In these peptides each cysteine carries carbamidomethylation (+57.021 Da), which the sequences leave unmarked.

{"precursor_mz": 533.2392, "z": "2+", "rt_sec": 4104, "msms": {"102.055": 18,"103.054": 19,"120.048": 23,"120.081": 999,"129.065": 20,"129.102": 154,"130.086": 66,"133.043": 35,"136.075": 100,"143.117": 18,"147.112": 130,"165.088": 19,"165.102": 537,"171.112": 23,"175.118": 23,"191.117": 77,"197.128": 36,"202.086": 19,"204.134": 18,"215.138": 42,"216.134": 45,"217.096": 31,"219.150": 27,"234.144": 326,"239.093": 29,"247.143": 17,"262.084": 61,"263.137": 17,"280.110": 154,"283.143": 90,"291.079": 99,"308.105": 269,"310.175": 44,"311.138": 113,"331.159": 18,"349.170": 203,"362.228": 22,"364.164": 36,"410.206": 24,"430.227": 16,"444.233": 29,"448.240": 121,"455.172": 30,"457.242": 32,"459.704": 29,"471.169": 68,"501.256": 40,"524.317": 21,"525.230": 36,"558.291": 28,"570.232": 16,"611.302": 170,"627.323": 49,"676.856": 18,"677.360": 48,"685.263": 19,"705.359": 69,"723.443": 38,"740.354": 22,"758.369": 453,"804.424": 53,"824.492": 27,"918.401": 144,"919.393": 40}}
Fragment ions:
147.112 y1 +K
234.144 y2 +S
349.170 y3 +D
448.240 y4 +V
611.302 y5 +Y
758.369 y6 +F
918.401 y7 +C
459.704 y7 2+
308.105 b2 +FC
455.172 b3 +F
129.102 y1-H2O
130.086 y1-NH3
216.134 y2-H2O
331.159 y3-H2O
430.227 y4-H2O
740.354 y6-H2O
280.110 a2
263.137 internal YV
283.143 internal FY-CO
311.138 internal FY
410.206 internal FYV
471.169 internal CFY
525.230 internal FYVD
570.232 internal CFYV
120.081 imm F
133.043 imm C(cam)
136.075 imm Y
Interpretation: FCFYVDSK - 0.99
Matched intensity: 68%; Bonds covered: 7 of 7; Observed mass: 1064.464 Da; Order not fixed by the main ion series: none

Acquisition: Sampled organism(s): Marchantia polymorpha. Experimental condition: run type: fraction series; material: thallus with rhizoids; pooled conditions: Tak-1, Tak-2, Mpfer-1, Mpmri-1; extract: strong cation exchange fractionation; fraction: SCX fraction 8. The peptides come from proteins digested with trypsin. Note that the data were acquired on Q Exactive Plus with HCD fragmentation.